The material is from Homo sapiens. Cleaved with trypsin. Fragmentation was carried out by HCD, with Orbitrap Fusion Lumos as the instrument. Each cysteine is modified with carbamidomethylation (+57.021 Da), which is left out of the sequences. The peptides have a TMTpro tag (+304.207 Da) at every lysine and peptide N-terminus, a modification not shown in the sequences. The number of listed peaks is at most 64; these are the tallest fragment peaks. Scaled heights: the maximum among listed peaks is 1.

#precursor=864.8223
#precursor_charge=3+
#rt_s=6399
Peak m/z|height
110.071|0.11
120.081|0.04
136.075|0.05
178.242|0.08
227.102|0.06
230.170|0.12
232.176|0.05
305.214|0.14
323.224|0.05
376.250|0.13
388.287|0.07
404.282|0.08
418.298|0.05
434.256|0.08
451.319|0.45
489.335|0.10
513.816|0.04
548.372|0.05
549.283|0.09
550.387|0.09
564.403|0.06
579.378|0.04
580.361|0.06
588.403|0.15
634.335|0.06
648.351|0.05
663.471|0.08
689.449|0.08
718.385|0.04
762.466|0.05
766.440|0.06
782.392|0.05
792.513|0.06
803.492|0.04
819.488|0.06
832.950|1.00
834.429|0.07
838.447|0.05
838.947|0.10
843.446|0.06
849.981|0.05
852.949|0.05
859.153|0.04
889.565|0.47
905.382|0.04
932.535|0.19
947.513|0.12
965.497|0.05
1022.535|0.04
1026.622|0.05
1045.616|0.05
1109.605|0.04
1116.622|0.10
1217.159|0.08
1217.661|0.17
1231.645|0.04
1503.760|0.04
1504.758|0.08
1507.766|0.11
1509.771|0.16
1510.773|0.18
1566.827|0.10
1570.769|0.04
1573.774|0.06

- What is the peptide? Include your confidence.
  ALVTGGEIASTFDHPELVK
Match confidence: 0.99

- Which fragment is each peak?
  immonium H: 110.07
immonium F: 120.08
cleaved tag: 305.21
b1: 376.25
y1: 451.32
b2: 489.34
y6^2+: 513.82
y2: 550.39
b3: 588.40
y3: 663.47
b4: 689.45
y4: 792.51
b6: 803.49
b14-H2O^2+: 843.45
precursor-NH3^3+: 859.15
y5: 889.57
b7: 932.54
b16^2+: 965.50
y6: 1026.62
b8: 1045.62
b13: 1566.83

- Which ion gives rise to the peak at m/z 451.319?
  The peak at m/z 451.319 belongs to y1, i.e. the last residue (K), charge 1+.

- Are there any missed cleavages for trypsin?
  Zero.

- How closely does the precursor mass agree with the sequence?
  The computed m/z is 864.8225; the error is therefore -0.2 ppm.